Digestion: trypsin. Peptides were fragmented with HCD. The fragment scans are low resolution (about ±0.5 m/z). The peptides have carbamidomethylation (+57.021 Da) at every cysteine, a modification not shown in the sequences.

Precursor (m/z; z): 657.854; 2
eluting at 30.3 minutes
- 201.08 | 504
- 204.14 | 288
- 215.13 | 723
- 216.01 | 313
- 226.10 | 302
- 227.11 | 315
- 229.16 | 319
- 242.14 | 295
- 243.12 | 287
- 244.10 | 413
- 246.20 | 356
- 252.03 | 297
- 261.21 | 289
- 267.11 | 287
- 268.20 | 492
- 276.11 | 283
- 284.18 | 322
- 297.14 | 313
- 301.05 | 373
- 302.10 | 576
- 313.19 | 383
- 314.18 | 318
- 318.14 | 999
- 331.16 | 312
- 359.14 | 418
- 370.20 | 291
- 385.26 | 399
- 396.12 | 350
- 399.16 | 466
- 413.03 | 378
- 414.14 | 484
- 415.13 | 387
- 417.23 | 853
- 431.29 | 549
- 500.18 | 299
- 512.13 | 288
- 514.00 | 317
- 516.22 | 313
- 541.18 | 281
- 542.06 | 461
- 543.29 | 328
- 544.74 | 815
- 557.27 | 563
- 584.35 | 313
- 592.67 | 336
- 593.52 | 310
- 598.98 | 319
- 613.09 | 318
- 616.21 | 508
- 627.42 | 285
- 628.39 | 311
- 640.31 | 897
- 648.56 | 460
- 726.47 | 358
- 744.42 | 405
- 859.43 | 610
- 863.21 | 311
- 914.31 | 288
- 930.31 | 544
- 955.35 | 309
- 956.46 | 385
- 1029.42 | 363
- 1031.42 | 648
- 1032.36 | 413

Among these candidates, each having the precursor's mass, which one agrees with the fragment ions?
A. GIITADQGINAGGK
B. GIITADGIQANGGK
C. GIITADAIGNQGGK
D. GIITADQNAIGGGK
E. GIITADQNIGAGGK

D, peptide GIITADQNAIGGGK. Matched b and y fragment ions: 10 for A, 10 for B, 9 for C, 12 for D and 10 for E.

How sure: 99%
Peak annotations: 204.14 is y2, 261.21 is y3, 267.11 is b3-NH3, 284.18 is b3, 318.14 is y4, 385.26 is b4, 431.29 is y5, 516.22 is y11++, 616.21 is y7, 744.42 is y8, 859.43 is y9, 930.31 is y10, 1031.42 is y11, 1032.36 is y11 M+1